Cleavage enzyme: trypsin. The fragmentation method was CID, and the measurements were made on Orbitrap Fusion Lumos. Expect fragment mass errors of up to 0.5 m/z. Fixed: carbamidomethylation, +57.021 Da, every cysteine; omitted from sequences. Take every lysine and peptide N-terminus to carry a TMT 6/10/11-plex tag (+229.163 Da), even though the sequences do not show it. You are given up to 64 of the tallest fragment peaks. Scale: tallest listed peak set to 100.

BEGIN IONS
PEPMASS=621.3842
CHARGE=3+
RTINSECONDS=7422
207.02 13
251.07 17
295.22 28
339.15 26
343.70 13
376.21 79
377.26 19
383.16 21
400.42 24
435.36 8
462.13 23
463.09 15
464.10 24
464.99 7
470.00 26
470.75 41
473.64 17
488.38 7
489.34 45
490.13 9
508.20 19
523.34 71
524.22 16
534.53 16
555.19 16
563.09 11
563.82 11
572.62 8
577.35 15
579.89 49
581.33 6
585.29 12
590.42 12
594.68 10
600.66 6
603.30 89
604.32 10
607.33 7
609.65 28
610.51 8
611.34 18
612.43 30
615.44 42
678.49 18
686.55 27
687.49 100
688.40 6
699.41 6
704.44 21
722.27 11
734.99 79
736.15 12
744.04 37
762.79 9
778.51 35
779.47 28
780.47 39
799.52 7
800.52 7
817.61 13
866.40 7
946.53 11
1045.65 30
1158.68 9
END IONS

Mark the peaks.
y(1)	376.21
y(1) 13C	377.26
b(6)++	473.64
y(2)	489.34
b(7)++	523.34
y(8)++	563.82
b(8)++	579.89
y(3)	590.42
precursor-H2O+++	615.44
b(10)-H2O++	678.49
b(10)++	687.49
y(4)	704.44
b(11)-H2O++	734.99
b(11)++	744.04
y(5)-H2O	799.52
y(5)-NH3	800.52
y(5)	817.61
b(6)	946.53
b(7)	1045.65
b(8)	1158.68

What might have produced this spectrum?
LTEYPLVINTLK, 99%

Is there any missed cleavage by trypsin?
Count: 0.

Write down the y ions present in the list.
y1, y2, y3, y4, y5 and y8.

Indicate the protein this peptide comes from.
Protein C-mannosyl-transferase DPY19L1 (DPY19L1, Q2PZI1), residues 92 to 103.